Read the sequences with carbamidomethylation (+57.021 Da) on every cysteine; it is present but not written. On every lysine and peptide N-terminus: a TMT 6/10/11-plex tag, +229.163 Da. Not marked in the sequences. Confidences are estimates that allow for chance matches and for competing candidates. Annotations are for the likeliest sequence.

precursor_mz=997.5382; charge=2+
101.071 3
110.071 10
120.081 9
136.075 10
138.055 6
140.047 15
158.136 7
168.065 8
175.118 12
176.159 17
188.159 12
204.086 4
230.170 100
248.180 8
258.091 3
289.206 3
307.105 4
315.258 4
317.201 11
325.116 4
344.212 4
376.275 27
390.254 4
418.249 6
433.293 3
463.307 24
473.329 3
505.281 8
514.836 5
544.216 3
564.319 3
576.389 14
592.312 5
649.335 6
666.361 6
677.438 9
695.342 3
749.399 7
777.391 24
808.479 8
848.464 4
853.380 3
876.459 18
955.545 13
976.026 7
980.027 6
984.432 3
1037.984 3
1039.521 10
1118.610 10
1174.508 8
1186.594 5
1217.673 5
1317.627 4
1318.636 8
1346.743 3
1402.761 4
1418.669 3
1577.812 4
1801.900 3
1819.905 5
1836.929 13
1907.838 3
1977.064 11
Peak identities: {"376.275": "y1 +K", "463.307": "y2 +S", "576.389": "y3 +L", "677.438": "y4 +T", "808.479": "y5 +M", "955.545": "y6 +F", "1118.610": "y7 +Y", "1217.673": "y8 +V", "1402.761": "y10 +GQ", "317.201": "b1 +S", "418.249": "b2 +T", "505.281": "b3 +S", "592.312": "b4 +S", "649.335": "b5 +G", "777.391": "b6 +Q", "876.459": "b7 +V", "1039.521": "b8 +Y", "1186.594": "b9 +F", "1317.627": "b10 +M", "1418.669": "b11 +T", "289.206": "a1", "390.254": "a2", "564.319": "a4", "749.399": "a6", "848.464": "a7", "101.071": "imm(Q)", "120.081": "imm(F)", "136.075": "imm(Y)", "230.170": "tag ion"}
Proposed peptide: STSSGQVYFMTLSK
Reliability: very strong
Not ruled out: none close
Modifications: only the fixed ones
Formula: C83[13C]8H146N18[15N]2O27S
Monoisotopic mass: 1993.0596 Da
Error: +1.1 ppm
Intensity explained: 62%
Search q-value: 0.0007
Source protein: non-specific serine/threonine protein kinase (NEMVEDRAFT_v1g105673, A7S5T5)
Protein's organism: Nematostella vectensis
Precursor neutral mass: 1993.062 Da
Residues the ladder does not order: none

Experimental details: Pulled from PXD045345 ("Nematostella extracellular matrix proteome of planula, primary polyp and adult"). Taxon: Nematostella vectensis. Cleaved with trypsin. The experiment used Q Exactive as its mass spectrometer.